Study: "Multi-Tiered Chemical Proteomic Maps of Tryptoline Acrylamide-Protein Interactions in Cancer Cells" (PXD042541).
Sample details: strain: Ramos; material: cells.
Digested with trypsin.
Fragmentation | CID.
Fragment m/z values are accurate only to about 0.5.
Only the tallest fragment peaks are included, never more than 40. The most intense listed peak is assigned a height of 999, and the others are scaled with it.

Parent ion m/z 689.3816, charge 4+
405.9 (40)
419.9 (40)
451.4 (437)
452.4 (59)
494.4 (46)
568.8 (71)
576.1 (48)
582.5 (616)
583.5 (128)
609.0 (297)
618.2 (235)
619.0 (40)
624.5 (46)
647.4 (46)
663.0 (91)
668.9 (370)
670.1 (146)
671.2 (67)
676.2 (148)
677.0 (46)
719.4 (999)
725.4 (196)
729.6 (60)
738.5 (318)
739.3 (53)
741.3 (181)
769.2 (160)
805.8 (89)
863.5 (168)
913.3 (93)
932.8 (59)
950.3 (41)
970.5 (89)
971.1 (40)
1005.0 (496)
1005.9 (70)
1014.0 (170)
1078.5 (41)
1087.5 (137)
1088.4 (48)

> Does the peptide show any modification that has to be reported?
Yes, report a TMTpro tag on the N-terminus and a TMTpro tag on K19.

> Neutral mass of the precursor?
That works out to 2753.497 Da: (m/z − 1.00728) × 4.

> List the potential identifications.
[TMTpro]-LHLGIPEAVFVEDVDSFMK[TMTpro]
Assignment confidence: very strong

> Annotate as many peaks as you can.
b5++	419.9
y1	451.4
y1 isotope	452.4
y2	582.5
y2 isotope	583.5
b9-H2O++	609.0
b9++	618.2
b4	725.4
y3	729.6
b11++	741.3
b12++	805.8
b13++	863.5
b15++	970.5
b16++	1014.0
b17++	1087.5

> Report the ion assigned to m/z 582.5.
m/z 582.5 = y2; the last 2 residues (MK), charge 1+.